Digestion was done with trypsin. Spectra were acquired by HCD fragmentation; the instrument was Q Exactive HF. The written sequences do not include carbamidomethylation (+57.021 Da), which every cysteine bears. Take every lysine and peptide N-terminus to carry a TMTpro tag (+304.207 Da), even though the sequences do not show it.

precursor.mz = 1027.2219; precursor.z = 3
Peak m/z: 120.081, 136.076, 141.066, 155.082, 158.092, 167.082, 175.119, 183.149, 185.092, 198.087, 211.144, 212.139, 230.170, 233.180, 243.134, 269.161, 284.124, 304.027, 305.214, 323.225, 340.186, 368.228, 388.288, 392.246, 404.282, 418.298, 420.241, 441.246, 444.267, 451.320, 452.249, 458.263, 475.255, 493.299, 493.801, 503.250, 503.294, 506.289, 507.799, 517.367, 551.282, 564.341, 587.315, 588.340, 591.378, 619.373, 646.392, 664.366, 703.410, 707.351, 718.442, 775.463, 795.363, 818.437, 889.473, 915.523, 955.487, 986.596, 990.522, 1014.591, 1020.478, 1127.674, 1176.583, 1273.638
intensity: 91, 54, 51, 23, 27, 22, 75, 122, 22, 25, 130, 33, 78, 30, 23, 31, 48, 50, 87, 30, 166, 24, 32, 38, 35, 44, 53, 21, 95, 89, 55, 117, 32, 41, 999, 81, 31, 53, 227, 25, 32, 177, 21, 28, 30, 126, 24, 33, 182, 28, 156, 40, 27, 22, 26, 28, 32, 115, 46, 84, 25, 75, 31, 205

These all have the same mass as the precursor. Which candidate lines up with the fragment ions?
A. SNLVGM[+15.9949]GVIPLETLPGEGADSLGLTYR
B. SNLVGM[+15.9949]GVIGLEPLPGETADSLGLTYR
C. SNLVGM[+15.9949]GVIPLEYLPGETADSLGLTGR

Result: C, SNLVGM[+15.9949]GVIPLEYLPGETADSLGLTGR. b and y ions matched to peaks: 6 for A, 6 for B and 13 for C.

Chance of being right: 0.90
Fragment annotation: 136.076 imm(Y) | 158.092 y1-NH3 | 175.119 y1 | 284.124 internal-PGE | 305.214 cleaved tag | 340.186 internal-PLE | 392.246 b1 | 503.250 internal-PLEY | 503.294 y5 | 506.289 b2 | 551.282 y11-H2O++ | 591.378 a3 | 619.373 b3 | 703.410 y7 | 718.442 b4 | 775.463 b5 | 818.437 y8 | 889.473 y9 | 915.523 b7-CH4SO | 990.522 y10 | 1014.591 b8-CH4SO | 1127.674 b9-CH4SO | 1176.583 y12 | 1273.638 y13